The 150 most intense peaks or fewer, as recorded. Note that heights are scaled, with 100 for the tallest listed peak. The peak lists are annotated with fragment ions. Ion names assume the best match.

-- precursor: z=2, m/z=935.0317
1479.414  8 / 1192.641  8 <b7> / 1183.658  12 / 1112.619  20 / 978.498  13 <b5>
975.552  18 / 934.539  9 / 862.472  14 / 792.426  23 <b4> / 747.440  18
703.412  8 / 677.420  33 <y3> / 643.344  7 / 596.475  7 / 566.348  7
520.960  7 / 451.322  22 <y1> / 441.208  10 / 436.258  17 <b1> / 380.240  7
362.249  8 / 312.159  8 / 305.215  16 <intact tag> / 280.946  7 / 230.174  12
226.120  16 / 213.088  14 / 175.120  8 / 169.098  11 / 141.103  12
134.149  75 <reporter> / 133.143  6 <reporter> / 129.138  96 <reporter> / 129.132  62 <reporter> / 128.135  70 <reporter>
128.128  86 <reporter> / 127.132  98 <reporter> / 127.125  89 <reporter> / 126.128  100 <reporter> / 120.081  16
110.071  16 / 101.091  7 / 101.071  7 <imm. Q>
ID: [+304.2071]-MLQDWITPEK[+304.2071] (confidence 0.99)
Modified residues: a TMTpro tag on the N-terminus and a TMTpro tag on K10
Error: +6.7 ppm
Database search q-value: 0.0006
Protein's organism: Mus musculus
Measured neutral mass: 1868.049 Da

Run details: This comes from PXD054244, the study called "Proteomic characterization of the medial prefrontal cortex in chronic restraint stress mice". Organism of origin: Mus musculus. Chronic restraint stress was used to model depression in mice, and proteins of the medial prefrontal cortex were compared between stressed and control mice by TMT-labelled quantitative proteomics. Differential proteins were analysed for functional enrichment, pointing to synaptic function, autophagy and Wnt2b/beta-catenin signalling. Sample conditions: material: medial prefrontal cortex. The proteins had been digested by trypsin. Data were collected on Orbitrap Fusion Lumos.